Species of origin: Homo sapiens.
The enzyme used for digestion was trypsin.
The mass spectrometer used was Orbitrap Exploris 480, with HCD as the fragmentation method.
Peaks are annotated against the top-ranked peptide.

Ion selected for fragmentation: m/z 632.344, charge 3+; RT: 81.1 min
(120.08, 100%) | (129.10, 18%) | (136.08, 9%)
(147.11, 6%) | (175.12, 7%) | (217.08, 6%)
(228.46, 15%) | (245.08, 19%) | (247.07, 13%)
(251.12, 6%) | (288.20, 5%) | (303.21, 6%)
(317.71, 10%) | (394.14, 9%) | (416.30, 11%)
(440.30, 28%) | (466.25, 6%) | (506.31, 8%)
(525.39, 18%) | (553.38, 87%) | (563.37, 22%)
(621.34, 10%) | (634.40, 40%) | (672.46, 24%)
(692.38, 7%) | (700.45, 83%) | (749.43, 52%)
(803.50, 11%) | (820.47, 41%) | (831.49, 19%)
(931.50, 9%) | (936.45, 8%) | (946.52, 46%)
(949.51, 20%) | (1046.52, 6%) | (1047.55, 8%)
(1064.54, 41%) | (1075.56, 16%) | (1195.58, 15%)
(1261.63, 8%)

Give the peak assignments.
y1 +K 147.11; y2 +R 303.21; y3 +L 416.30; y4 +F 563.37; y5 +A 634.40; y5++ 317.71; y6 +D 749.43; y7 +A 820.47; y8 +E 949.51; y9 +D 1064.54; y10 +M 1195.58; b4 440.30; b5 +L 553.38; b6 +F 700.45; b7 +M 831.49; b8 +D 946.52; b9 +E 1075.56; b11 +AD 1261.63; y1-H2O 129.10; y8-H2O 931.50; y8-H2O++ 466.25; y9-H2O 1046.52; a5 525.39; a6 672.46; a7 803.50; internal DE-CO 217.08; internal DE 245.08; internal MD 247.07; internal FMD 394.14; immonium F 120.08

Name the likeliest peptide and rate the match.
RGLLLFMDEADAFLRK (near certain, 99%)